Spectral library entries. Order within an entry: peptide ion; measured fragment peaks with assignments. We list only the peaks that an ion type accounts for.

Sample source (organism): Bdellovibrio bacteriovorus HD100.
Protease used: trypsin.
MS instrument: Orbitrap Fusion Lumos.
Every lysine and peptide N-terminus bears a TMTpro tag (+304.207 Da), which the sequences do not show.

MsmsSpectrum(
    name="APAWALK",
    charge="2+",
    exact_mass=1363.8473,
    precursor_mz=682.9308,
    mz_array=np.array([305.214,348.256,376.251,426.214,451.319,544.341,564.404,635.440,730.415,801.458,821.519,914.540,989.611]),
    intensity_array=np.array([0.27,0.31,1.00,0.11,0.57,0.22,0.26,0.20,0.10,0.17,0.10,0.07,0.30]),
    annotation=["tag ion","a1","b1","internal PAWA","y1","b3","y2","y3","b4","b5","y4","b6","y6"]
)
Estimated probability: 98%